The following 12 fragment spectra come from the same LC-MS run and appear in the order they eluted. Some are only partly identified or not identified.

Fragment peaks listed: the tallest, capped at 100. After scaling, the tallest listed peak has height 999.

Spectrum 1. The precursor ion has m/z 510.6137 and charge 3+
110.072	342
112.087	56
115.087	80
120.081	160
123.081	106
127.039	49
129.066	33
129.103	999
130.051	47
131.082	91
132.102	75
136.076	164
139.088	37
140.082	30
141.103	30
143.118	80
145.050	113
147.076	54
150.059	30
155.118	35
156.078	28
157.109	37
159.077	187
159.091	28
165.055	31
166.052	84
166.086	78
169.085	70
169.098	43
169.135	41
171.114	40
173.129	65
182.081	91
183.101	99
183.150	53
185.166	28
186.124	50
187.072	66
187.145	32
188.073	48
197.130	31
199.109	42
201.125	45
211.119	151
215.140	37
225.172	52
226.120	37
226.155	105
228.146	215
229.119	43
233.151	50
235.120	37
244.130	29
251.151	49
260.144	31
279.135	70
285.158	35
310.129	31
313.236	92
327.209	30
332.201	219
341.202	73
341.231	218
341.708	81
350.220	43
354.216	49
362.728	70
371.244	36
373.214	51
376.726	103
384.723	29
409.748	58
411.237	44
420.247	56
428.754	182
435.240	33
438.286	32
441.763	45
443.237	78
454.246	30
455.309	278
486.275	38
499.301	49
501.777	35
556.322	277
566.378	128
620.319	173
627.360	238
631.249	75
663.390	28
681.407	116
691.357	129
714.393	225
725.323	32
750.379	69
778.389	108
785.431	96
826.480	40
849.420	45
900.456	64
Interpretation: ARIPKDASAGQRM[Oxidation]L
Chance of being right: 99%
Monoisotopic mass: 1528.8144 Da
Precursor error: +3.2 ppm
Explained intensity: 35%
Bond coverage: 11 of 13
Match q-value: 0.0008
Peak annotations: {"y5-64": 556.322, "y6-64": 627.360, "y7-64": 714.393, "b6-18^2+": 332.201, "b3": 341.231, "b2": 228.146, "y5": 620.319, "b2-17": 211.119, "y6": 691.357, "b5": 566.378, "b6": 681.407, "y7": 778.389, "b7^2+": 376.726, "y8-64": 785.431, "a3": 313.236, "y1": 132.102, "y2": 279.135, "y9-64": 900.456, "imm R-17": 112.087, "y4-64": 499.301, "y8": 849.420, "b8-18^2+": 411.237, "y2-64": 215.140, "y3-64": 371.244, "y3": 435.240, "b4": 438.286, "b6-18": 663.390}

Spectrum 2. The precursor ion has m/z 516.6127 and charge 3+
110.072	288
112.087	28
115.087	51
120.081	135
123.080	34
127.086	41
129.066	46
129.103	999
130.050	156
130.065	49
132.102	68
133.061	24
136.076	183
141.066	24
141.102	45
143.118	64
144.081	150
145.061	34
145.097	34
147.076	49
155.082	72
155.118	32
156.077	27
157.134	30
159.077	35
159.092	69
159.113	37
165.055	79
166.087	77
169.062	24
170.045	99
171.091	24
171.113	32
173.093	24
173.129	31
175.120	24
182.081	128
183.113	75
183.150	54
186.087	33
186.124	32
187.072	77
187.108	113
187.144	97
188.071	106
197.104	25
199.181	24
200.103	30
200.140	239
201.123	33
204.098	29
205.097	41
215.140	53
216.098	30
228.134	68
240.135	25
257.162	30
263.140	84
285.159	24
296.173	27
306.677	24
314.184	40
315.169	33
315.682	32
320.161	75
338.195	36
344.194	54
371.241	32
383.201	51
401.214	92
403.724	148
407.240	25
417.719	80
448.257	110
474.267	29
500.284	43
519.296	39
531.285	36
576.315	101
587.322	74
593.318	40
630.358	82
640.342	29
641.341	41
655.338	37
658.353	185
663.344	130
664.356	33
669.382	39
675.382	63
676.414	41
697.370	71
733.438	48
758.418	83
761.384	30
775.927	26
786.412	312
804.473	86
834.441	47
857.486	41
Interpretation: TLRESAQVSGAKGPF
Chance of being right: 99%
Monoisotopic mass: 1546.8104 Da
Precursor error: +3.8 ppm
Explained intensity: 27%
Bond coverage: 13 of 14
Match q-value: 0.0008
Peak annotations: {"b7": 786.412, "b6": 658.353, "imm F": 120.081, "y7": 663.344, "y4": 448.257, "y6": 576.315, "a2": 187.144, "y2": 263.140, "a7": 758.418, "a6": 630.358, "y1": 166.087, "y3": 320.161, "b5": 587.322, "int SGAK": 344.194, "b2": 215.140, "b4": 500.284, "int GAKG": 314.184, "y5": 519.296, "int QVS": 315.169, "b3": 371.241, "b3^2+": 186.124, "int SGA": 216.098, "int GAK": 257.162, "b6-18": 640.342, "imm R-17": 112.087, "b5-18^2+": 285.159}

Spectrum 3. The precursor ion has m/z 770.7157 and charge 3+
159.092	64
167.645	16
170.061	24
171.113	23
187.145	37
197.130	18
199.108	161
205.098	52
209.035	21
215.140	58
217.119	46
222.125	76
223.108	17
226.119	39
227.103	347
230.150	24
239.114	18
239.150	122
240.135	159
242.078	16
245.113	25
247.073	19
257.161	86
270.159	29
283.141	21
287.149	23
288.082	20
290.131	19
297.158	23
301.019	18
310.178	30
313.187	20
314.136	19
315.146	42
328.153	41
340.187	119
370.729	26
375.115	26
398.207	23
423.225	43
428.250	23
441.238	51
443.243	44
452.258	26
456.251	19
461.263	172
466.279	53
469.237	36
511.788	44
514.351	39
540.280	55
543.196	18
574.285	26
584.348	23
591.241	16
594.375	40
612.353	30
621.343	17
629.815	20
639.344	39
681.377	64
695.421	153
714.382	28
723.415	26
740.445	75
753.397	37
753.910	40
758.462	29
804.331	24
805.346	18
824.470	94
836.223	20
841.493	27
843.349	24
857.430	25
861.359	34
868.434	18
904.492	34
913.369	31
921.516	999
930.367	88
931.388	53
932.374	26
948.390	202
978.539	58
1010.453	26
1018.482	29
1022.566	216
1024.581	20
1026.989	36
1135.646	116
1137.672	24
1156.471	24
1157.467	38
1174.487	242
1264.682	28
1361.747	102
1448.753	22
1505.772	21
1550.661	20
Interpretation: KQWMDDGSPELTPETKRKY via the M+1 peak
Chance of being right: 99%
Monoisotopic mass: 2308.1158 Da
Explained intensity: 78%
Bond coverage: 15 of 18
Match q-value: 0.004
Peak annotations: {"y7": 921.516, "int PE": 227.103, "b10": 1174.487, "y8": 1022.566, "b8": 948.390, "y7^2+": 461.263, "int TP": 199.108, "b2-17": 240.135, "y5": 695.421, "b2-18": 239.150, "int PEL": 340.187, "y9": 1135.646, "y11": 1361.747, "y6": 824.470, "b8-18": 930.367, "b2": 257.161, "b3^2+": 222.125, "int PETKRK": 740.445, "imm W": 159.092, "y11^2+": 681.377, "int LT": 215.140, "y3": 466.279, "int PELT": 441.238, "y8^2+": 511.788, "b3": 443.243, "int QW": 315.146, "int TPE": 328.153, "y4": 594.375, "int TKRK": 514.351, "b10-17": 1157.467, "int LT-28": 187.145, "y13^2+": 753.397, "y17^2+": 1026.989, "b7": 861.359, "y7-17": 904.492, "y2": 310.178, "y17-17^2+": 1018.482, "y10": 1264.682, "y7-18^2+": 452.258, "int DDGS": 375.115, "b4": 574.285, "b10-18": 1156.471, "int TK": 230.150, "b6": 804.331, "b7-18": 843.349, "int QW-28": 287.149, "int TP-28": 171.113, "int DDG": 288.082, "int SPE": 314.136, "y15^2+": 868.434, "int LT-18": 197.130}

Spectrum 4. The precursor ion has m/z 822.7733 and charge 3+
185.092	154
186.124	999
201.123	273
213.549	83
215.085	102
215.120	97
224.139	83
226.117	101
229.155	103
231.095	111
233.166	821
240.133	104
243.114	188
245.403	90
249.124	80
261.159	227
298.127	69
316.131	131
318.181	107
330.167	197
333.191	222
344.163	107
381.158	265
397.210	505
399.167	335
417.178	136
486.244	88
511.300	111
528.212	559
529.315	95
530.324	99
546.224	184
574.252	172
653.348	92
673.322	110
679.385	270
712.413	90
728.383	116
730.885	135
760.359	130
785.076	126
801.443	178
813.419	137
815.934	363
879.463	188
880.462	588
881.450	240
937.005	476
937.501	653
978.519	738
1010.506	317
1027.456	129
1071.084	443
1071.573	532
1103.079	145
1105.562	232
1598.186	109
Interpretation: IFGKM[Oxidation]IEAVARQPEAEGRVGKY via the M+1 peak
Chance of being right: 90%
Monoisotopic mass: 2464.2897 Da
Explained intensity: 41%
Bond coverage: 10 of 21
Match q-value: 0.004
Peak annotations: {"a2": 233.166, "y18-64^2+": 978.519, "y17^2+ 13C": 937.501, "y16^2+": 880.462, "y17^2+": 937.005, "y15^2+": 815.934, "y18^2+": 1010.506, "y6": 679.385, "y10": 1105.562, "b2": 261.159, "int FGK": 333.191, "y8": 879.463, "y20^2+": 1103.079, "y13^2+": 730.885, "b3": 318.181, "b5-64": 529.315}

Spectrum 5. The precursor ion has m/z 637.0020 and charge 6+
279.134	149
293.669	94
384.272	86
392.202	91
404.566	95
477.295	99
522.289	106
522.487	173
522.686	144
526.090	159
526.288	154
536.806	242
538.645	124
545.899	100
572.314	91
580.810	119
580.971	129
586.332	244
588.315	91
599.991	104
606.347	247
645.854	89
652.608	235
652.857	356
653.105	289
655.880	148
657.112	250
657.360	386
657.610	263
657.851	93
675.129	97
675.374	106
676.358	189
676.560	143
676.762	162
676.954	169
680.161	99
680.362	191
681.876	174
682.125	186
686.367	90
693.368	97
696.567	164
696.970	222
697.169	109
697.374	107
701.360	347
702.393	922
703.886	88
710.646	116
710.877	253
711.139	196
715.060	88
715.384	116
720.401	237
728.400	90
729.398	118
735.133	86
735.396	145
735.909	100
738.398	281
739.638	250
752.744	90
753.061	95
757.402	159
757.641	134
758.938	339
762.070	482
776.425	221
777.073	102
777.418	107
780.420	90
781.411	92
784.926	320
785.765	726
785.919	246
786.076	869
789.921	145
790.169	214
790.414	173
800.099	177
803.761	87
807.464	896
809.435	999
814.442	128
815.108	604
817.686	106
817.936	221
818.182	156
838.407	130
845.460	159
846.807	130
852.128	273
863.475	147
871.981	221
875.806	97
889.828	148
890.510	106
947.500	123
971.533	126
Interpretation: RVKSDDLERKLETARQESAAAAKAVDDANKQM[Oxidation]AAL via the M+1 peak
Chance of being right: 45%
Alternative assignments: something else (55%)
Peak annotations: {"b22^3+": 809.435, "b21^3+": 785.765, "b20^3+": 762.070, "b6": 701.360, "b19^3+": 738.398, "b23^3+": 852.128, "b13^2+": 785.919, "b5": 586.332, "b12^2+": 735.396, "b7": 814.442, "b13-17^2+": 777.418, "b15-18^2+": 890.510, "b15^3+": 599.991, "b24^3+": 875.806, "b5^2+": 293.669, "b3": 384.272}

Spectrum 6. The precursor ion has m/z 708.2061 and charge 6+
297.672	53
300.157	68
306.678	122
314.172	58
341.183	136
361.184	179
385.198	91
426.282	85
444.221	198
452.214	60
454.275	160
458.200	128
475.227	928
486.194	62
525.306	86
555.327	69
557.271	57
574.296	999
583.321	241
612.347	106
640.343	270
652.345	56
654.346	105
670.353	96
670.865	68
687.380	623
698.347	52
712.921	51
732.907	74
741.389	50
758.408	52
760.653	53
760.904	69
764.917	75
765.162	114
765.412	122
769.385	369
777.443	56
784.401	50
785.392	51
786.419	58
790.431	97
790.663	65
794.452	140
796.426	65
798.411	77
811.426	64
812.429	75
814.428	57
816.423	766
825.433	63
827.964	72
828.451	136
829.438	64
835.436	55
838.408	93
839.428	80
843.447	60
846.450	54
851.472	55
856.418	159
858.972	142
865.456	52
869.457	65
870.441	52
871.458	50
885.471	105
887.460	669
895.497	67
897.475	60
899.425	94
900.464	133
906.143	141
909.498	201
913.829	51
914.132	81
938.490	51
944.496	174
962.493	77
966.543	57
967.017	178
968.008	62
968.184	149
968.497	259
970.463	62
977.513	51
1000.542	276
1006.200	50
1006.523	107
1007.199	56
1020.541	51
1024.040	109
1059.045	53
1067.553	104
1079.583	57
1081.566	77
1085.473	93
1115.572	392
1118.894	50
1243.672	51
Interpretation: ADTRPVESNDTEAGKSSNRRIEIVLYPKDLAEIVNADR via the M+2 peak
Chance of being right: 90%
Monoisotopic mass: 4241.1676 Da
Explained intensity: 56%
Bond coverage: 15 of 37
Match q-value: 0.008
Peak annotations: {"y5": 574.296, "y4": 475.227, "y7": 816.423, "y8": 887.460, "y6": 687.380, "y10": 1115.572, "b7": 769.385, "y9": 1000.542, "b6": 640.343, "b4": 444.221, "y3": 361.184, "int TRPV": 454.275, "b8": 856.418, "int PKD": 341.183, "y4-17": 458.200, "a6": 612.347, "int PKDLAE": 654.346, "y6-17": 670.353, "b8-18": 838.408, "b7^2+": 385.198, "int PKDLA": 525.306, "y7-18": 798.411, "y12^2+": 670.865, "int DLA": 300.157, "y8-18": 869.457, "b9": 970.463, "int LAE": 314.172, "y5-17": 557.271, "y8-17": 870.441, "y11": 1243.672, "a7": 741.389}

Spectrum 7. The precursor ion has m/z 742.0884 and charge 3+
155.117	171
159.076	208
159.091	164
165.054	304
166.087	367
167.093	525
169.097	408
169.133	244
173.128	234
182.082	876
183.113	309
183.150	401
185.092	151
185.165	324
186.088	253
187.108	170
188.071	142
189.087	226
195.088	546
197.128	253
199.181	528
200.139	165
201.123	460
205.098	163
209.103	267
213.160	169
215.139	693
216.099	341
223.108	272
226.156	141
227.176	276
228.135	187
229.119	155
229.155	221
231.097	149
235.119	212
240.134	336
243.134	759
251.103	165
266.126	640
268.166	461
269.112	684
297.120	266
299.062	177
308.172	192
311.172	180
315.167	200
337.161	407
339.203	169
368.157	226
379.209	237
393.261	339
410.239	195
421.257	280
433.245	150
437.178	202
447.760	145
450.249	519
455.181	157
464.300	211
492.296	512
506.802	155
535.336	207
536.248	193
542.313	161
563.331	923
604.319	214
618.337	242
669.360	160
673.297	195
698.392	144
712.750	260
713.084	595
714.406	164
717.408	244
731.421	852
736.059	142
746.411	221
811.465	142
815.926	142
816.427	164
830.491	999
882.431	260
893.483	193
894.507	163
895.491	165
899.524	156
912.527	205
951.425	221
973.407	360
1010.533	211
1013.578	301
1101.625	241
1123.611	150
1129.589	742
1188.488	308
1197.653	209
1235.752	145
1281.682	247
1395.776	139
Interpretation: ILGHAAPAVISAIKKAAGQGTSY
Chance of being right: 99%
Monoisotopic mass: 2223.2376 Da
Precursor error: +2.6 ppm
Explained intensity: 37%
Bond coverage: 12 of 22
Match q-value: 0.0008
Peak annotations: {"b9": 830.491, "b6": 563.331, "y1": 182.082, "b8": 731.421, "y2": 269.112, "int GHA": 266.126, "a2": 199.181, "b5": 492.296, "int PAV": 268.166, "int GHAA": 337.161, "a4": 393.261, "int AAP": 240.134, "b22-17^2+": 1013.578, "b4": 421.257, "b2": 227.176, "y9": 882.431, "y13": 1281.682, "int LGHA": 379.209, "y10": 1010.533, "a5": 464.300, "a6": 535.336, "int LGH": 308.172, "int AAPA": 311.172, "int APAV": 339.203, "y2-18": 251.103, "b12-18^2+": 542.313, "b11-18^2+": 506.802, "y11": 1123.611}

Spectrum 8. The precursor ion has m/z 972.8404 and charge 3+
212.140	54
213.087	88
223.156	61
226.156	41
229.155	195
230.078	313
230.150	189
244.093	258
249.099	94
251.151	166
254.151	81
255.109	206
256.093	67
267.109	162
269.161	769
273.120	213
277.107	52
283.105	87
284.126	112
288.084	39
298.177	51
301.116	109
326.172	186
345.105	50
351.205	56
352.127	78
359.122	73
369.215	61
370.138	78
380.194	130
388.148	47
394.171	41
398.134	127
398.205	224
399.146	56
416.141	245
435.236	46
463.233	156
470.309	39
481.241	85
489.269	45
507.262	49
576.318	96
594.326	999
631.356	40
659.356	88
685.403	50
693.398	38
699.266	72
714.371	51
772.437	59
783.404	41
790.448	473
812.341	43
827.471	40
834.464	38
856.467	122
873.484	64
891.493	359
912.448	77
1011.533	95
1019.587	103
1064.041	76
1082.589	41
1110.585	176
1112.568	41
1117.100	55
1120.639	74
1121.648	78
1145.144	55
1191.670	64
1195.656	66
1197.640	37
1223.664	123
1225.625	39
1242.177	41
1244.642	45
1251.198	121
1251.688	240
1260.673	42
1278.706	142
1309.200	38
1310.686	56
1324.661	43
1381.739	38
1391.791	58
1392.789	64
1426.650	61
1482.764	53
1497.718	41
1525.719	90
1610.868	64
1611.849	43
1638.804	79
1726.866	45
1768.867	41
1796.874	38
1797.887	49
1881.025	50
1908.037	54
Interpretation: GDGADPDAIETREVVISATKTPVPVEHL
Chance of being right: 99%
Monoisotopic mass: 2915.4876 Da
Precursor error: +4.0 ppm
Explained intensity: 70%
Bond coverage: 18 of 27
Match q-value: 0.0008
Peak annotations: {"y5": 594.326, "y2": 269.161, "y7": 790.448, "y8": 891.493, "b3": 230.078, "int DGA": 244.093, "b5": 416.141, "y3": 398.205, "a4": 273.120, "int TK": 230.150, "int PVE": 326.172, "y2-18": 251.151, "int EH": 267.109, "int PVEH": 463.233, "y12": 1278.706, "y3-18": 380.194, "b5-18": 398.134, "y23^2+": 1251.198, "int ADP": 284.126, "b4": 301.116, "y9": 1019.587, "y5-18": 576.318, "int EH-18": 249.099, "b15": 1525.719, "int DP": 213.087, "int PVPVEH": 659.356, "b4-18": 283.105, "b16": 1638.804, "y10 13C": 1121.648, "b21^2+": 1064.041, "y10": 1120.639, "int DGAD": 359.122, "b8": 699.266, "y8-18": 873.484, "y11": 1191.670, "y13 13C": 1392.789, "b14": 1426.650, "y7-18": 772.437, "y13": 1391.791, "y21^2+": 1145.144, "int TK-18": 212.140, "int TPV": 298.177, "b18 13C": 1797.887, "a5": 388.148, "b9": 812.341, "b26^2+": 1324.661, "b22^2+": 1112.568, "a15": 1497.718, "a18": 1768.867, "y23-18^2+": 1242.177, "y6": 693.398, "b18": 1796.874}

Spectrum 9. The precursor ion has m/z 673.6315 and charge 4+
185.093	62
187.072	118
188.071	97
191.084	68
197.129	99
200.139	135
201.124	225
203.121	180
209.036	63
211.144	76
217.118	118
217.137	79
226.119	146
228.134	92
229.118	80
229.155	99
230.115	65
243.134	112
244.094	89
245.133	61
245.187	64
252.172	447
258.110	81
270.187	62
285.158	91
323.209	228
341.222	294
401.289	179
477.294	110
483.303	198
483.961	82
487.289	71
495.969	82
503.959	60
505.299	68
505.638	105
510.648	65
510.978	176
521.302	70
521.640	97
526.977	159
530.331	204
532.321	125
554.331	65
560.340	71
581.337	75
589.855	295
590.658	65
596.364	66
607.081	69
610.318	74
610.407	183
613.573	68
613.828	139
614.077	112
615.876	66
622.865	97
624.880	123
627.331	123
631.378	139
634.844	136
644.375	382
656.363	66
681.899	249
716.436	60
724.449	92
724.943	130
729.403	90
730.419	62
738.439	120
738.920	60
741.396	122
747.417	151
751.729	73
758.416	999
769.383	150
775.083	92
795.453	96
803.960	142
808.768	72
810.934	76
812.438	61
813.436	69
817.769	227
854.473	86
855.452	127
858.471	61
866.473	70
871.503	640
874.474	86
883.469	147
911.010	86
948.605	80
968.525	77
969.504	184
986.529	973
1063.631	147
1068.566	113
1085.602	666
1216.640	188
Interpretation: [Formyl]-IKALRPQIDKGNIMVDLNNERLL
Chance of being right: 80%
Alternative assignments: IK[Formyl]ALRPQIDKGNIMVDLNNERLL (5%); something else (15%)
The peaks do not settle the modification site.
Peak annotations (top candidate): {"y6": 758.416, "y8": 986.529, "y9": 1085.602, "y7": 871.503, "b2-18": 252.172, "y5": 644.375, "b3": 341.222, "b12^2+": 681.899, "b3-18": 323.209, "int ID-28": 201.124, "y4": 530.331, "y10": 1216.640, "y8-17": 969.504, "b5": 610.407, "y3": 401.289, "b9": 1063.631, "int PQ": 226.119, "b14^2+": 803.960, "int KA": 200.139, "b9^2+": 532.321, "b11^2+": 624.880, "y6-17": 741.396, "b13^2+": 738.439, "y9-17": 1068.566, "b14-17^2+": 795.453, "int NI": 228.134, "int GNI": 285.158, "int NE": 244.094, "b16^2+": 911.010, "y7-17": 854.473, "int ID": 229.118, "b8": 948.605, "int IM-28": 217.137, "y8-18": 968.525, "y11-18^2+": 656.363, "b10^2+": 596.364, "b11-18^2+": 615.876, "y2": 245.187, "b2": 270.187, "int IM": 245.133}

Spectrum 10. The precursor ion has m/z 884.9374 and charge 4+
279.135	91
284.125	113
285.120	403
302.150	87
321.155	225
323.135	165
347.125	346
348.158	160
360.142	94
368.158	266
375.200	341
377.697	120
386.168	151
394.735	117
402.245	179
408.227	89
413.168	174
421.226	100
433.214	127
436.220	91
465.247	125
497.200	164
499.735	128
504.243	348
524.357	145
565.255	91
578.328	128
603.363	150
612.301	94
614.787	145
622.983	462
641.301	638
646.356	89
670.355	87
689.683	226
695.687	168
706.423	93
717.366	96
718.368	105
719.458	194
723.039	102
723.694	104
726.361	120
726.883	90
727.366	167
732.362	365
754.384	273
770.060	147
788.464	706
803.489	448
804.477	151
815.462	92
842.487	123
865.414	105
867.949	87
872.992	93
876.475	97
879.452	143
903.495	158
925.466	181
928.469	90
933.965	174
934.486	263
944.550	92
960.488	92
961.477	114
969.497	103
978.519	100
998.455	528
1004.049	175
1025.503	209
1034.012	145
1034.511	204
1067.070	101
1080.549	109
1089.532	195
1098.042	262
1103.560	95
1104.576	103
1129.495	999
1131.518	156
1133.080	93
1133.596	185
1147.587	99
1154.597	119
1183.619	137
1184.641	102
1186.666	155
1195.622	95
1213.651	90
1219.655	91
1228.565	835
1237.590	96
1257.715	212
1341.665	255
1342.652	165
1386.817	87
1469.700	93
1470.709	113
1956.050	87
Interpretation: EARGRRDGQALQNWLDAEQIVMDEIHEARE via the M+1 peak
Chance of being right: 90%
Monoisotopic mass: 3534.7022 Da
Explained intensity: 49%
Bond coverage: 13 of 29
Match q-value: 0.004
Peak annotations: {"y9": 1129.495, "y10": 1228.565, "y5": 641.301, "y8": 998.455, "b16^3+": 622.983, "b19^3+": 732.362, "y4": 504.243, "y3": 375.200, "y6": 754.384, "b19^2+": 1098.042, "y11": 1341.665, "b18^3+": 689.683, "y5^2+": 321.155, "b18-17^2+": 1025.503, "b18^2+ 13C": 1034.511, "b19-17^2+": 1089.532, "b16-17^2+": 925.466, "b16^2+": 933.965, "b20^3+": 770.060, "y10^2+": 614.787, "b18^2+": 1034.012, "y8^2+": 499.735, "y7-18^2+": 433.214, "y12-18^2+": 726.361, "y6^2+": 377.697, "b20^2+": 1154.597, "y12 13C": 1470.709, "b10-17": 1080.549, "y7-18": 865.414, "b13-17^2+": 718.368, "b17^2+": 969.497, "b7^2+": 421.226, "b21-17^2+": 1195.622, "y12": 1469.700, "b17-18^2+": 960.488, "y9^2+": 565.255, "b13^2+": 726.883, "b15-17^2+": 867.949}

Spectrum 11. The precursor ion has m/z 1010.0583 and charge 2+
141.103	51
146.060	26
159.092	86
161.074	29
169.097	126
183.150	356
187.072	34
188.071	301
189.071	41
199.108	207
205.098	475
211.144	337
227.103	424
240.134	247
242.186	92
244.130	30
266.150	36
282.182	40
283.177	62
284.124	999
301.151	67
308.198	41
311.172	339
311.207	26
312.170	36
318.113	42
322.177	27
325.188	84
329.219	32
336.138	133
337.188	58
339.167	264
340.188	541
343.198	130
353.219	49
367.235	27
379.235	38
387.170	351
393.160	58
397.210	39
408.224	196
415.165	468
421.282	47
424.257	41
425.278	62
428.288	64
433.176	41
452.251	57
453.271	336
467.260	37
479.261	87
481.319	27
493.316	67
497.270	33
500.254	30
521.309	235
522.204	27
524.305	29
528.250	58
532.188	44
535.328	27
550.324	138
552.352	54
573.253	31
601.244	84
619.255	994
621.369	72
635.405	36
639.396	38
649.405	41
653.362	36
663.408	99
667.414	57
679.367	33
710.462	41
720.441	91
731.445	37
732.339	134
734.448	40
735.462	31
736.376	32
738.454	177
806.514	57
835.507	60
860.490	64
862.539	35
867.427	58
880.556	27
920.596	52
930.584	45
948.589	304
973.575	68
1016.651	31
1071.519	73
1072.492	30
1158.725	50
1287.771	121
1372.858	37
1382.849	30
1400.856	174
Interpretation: LKSVPAAAPIPIELPEGMW
Chance of being right: 99%
Monoisotopic mass: 2018.0911 Da
Precursor error: +5.4 ppm
Explained intensity: 63%
Bond coverage: 14 of 18
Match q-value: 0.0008
Peak annotations: {"int PEG": 284.124, "y5": 619.255, "int PIE": 340.188, "y1": 205.098, "int PEGM": 415.165, "int PAAA": 311.172, "int IPIE": 453.271, "b10": 948.589, "int PAA": 240.134, "int PAAAPI": 521.309, "int PAAAP": 408.224, "b8": 738.454, "b14": 1400.856, "int PIPIE": 550.324, "y6": 732.339, "y2": 336.138, "b13": 1287.771, "int PIPIEL": 663.408, "b2": 242.186, "b8-18": 720.441, "imm W": 159.092, "y5-18": 601.244, "y9": 1071.519, "b4": 428.288, "b9": 835.507, "y3": 393.160, "b7": 667.414, "a10": 920.596, "b12": 1158.725, "int AAPI": 353.219, "int PIPI": 421.282, "b10-18": 930.584, "int EGM": 318.113, "int PIP": 308.198, "b7-18": 649.405, "a8": 710.462, "int API": 282.182, "int LPEG": 397.210, "int APIP": 379.235, "a14": 1372.858, "int PIELPE": 679.367, "b3": 329.219, "b14-18": 1382.849, "int PIE-18": 322.177, "y4": 522.204, "b3-18": 311.207}

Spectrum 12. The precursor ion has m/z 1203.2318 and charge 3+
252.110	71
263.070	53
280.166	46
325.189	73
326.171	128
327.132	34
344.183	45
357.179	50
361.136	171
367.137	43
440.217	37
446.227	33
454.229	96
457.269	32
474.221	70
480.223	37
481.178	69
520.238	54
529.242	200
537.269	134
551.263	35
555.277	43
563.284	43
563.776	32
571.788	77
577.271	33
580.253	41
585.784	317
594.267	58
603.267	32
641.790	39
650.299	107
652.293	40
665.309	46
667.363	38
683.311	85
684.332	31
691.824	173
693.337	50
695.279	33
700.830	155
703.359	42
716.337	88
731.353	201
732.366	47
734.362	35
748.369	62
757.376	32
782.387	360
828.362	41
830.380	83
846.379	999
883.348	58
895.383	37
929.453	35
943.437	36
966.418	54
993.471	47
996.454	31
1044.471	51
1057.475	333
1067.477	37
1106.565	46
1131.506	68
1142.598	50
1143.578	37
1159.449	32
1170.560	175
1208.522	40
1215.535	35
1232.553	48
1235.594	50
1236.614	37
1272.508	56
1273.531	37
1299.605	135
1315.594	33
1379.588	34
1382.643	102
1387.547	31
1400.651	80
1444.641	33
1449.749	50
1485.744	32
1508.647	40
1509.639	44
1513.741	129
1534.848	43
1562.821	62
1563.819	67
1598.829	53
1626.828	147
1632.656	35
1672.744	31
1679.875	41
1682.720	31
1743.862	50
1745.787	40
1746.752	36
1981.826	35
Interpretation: DM[Oxidation]VRNVDPNIEMLITQDIEMTSDVNHNDIAF via the M+2 peak
Chance of being right: 90%
Monoisotopic mass: 3604.6484 Da
Explained intensity: 49%
Bond coverage: 13 of 30
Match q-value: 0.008
Peak annotations: {"b7": 846.379, "b9": 1057.475, "b10^2+": 585.784, "b6": 731.353, "b9^2+": 529.242, "b10": 1170.560, "b11": 1299.605, "b11^2+": 650.299, "int PNIE": 454.229, "y6": 716.337, "y7": 830.380, "int PNI": 325.189, "int NH": 252.110, "int NHND": 481.178, "y10": 1131.506, "b9-18^2+": 520.238, "y17-18^2+": 966.418, "b2": 263.070, "y9": 1044.471, "b6-18^2+": 357.179, "y11": 1232.553, "b9-64": 993.471, "b10-64": 1106.565, "int HND": 367.137, "a6": 703.359, "b7-18": 828.362, "b11-17^2+": 641.790, "int HNDI": 480.223, "int DPNI": 440.217, "b8": 943.437, "y11-17": 1215.535, "y8": 929.453, "int DPN": 327.132, "b10-17^2+": 577.271}

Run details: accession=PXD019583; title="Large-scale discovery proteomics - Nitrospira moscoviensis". The sample material stems from Nitrospira moscoviensis. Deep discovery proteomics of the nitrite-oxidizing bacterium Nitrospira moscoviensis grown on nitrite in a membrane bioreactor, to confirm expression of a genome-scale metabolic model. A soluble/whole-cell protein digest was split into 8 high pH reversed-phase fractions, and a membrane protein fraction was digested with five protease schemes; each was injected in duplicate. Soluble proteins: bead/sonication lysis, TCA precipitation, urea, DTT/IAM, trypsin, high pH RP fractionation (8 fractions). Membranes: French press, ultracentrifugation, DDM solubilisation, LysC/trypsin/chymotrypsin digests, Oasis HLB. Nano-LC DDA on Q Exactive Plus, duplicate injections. Sample conditions: strain: M-1; genome: NZ_CP011801.1; material: cells; medium: NOB mineral salts medium with nitrite; setting: membrane bioreactor, steady state; extract: membrane protein fraction (DDM solubilised). Digestion: chymotrypsin.